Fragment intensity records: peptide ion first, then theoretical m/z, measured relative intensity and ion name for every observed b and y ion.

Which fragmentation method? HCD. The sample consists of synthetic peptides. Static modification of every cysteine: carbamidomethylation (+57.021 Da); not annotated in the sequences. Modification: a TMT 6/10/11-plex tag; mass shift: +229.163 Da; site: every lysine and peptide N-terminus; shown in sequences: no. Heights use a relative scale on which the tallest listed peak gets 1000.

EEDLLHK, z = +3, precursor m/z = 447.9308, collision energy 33
257.171 1000 = y2++
313.713 110 = y3++
359.213 40 = b1
370.255 70 = y4++
376.276 620 = y1
427.768 10 = y5++
483.758 30 = b6++
488.255 50 = b2
492.290 10 = y6++
513.335 560 = y2
603.282 640 = b3
626.419 50 = y3
716.366 410 = b4
829.450 190 = b5

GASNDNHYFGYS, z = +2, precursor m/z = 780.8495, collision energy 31
269.113 30 = y2
326.135 10 = y3
358.229 10 = b2
445.261 20 = b3
463.220 1000 = b7++
473.203 20 = y4
544.752 450 = b8++
559.304 30 = b4
618.286 220 = b9++
636.266 20 = y5
646.797 340 = b10++
674.331 270 = b5
728.328 90 = b11++
773.325 30 = y6
788.374 810 = b6
887.368 20 = y7
925.432 240 = b7
1088.496 50 = b8

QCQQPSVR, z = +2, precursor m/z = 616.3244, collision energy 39
175.119 930 = y1
358.229 380 = b1
458.272 460 = y4
518.259 230 = b2
586.331 130 = y5
646.318 530 = b3
714.389 160 = y6
774.377 1000 = b4
874.420 440 = y7
958.461 210 = b6
1057.530 200 = b7

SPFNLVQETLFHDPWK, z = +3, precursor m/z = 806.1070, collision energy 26
456.250 143 = y5++
659.408 714 = y3
774.435 286 = y4
821.943 286 = b12++
879.457 1000 = b13++
911.494 143 = y5

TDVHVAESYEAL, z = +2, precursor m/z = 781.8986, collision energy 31
132.102 30 = y1
203.139 20 = y2
426.742 220 = b6++
446.245 110 = b2
491.264 360 = b7++
534.780 370 = b8++
545.313 100 = b3
616.311 50 = b9++
680.833 420 = b10++
682.372 200 = b4
716.351 150 = b11++
781.441 1000 = b5
852.478 70 = b6
981.520 60 = b7
1068.552 20 = b8

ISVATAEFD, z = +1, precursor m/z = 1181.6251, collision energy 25
343.254 310 = b1
430.286 200 = b2
529.355 470 = b3
582.241 20 = y5
600.392 610 = b4
653.278 20 = y6
701.440 510 = b5
772.477 590 = b6
901.519 1000 = b7
1048.588 570 = b8

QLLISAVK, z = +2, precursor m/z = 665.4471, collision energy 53
358.229 1000 = b1
376.276 170 = y1
471.313 360 = b2
475.344 50 = y2
546.381 20 = y3
584.397 140 = b3
633.413 30 = y4
697.481 30 = b4
784.513 10 = b5

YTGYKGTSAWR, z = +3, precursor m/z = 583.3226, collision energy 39
175.119 1000 = y1
361.198 70 = y2
393.234 270 = b1
432.235 50 = y3
494.281 100 = b2
517.801 50 = y7++
519.267 60 = y4
536.316 210 = b5++
551.303 140 = b3
564.826 130 = b6++
599.333 70 = y8++
615.350 190 = b7++
620.315 40 = y5
627.843 210 = y9++
658.866 470 = b8++
677.337 150 = y6
678.367 380 = y10++
694.385 570 = b9++
714.366 60 = b4
787.424 240 = b10++